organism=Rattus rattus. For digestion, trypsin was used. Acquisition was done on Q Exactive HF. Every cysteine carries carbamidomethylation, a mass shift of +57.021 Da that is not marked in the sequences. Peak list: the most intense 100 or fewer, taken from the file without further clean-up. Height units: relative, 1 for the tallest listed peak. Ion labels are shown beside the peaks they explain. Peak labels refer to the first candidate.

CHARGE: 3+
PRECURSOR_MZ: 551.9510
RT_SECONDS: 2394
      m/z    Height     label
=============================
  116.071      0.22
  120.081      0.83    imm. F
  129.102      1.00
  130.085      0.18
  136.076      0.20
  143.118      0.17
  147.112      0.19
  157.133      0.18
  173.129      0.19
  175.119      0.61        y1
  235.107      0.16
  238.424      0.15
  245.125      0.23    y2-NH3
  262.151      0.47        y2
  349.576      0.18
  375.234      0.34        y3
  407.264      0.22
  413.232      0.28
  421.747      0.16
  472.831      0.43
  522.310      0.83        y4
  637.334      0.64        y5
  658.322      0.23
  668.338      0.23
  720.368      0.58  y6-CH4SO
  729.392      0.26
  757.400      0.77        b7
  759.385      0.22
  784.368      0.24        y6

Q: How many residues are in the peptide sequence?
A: Number of residues: 14.

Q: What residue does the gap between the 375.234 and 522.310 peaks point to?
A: The gap amounts to 147.076; the matching residue is phenylalanine (F) at residue mass 147.068.

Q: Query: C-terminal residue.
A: R, arginine.

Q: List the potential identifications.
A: VQRTGTNLM[+15.9949]DFLSR
Confidence in the match: almost certain
Lower-ranked matches: none found